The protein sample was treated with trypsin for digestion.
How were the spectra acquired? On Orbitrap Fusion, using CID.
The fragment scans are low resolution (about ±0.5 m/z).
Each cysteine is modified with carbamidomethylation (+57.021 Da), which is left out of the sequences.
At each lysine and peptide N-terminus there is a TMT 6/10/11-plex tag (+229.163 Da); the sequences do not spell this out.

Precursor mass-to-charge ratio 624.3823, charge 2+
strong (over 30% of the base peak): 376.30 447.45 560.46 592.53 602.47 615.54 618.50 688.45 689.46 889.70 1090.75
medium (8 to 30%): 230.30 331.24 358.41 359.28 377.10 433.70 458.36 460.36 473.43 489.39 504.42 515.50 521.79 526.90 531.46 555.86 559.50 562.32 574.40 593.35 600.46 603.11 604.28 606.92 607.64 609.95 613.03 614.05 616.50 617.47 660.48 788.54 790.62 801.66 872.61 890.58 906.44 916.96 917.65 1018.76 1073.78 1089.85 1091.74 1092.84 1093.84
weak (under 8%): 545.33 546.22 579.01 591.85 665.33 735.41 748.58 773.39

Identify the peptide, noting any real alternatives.
  ETVELAK (99%)

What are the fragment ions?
[(331.24, "a1"), (358.41, "y1-H2O"), (359.28, "b1"), (376.30, "y1"), (447.45, "y2"), (460.36, "b2"), (531.46, "a3"), (559.50, "b3"), (560.46, "y3"), (615.54, "parent-H2O++"), (688.45, "b4"), (788.54, "y5"), (801.66, "b5"), (872.61, "b6"), (889.70, "y6"), (890.58, "y6 iso1")]

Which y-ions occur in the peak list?
y1, y2, y3, y5 and y6.

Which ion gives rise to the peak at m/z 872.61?
The peak at m/z 872.61 is the ion b6, which here means the first 6 residues (ETVELA), charge 1+.

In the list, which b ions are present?
b1, b2, b3, b4, b5 and b6.

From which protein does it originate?
N6-Methyl-AMP deaminase (Mapda, Q80SY6), residues 157 to 163; it is shared, with other genes numbering 1.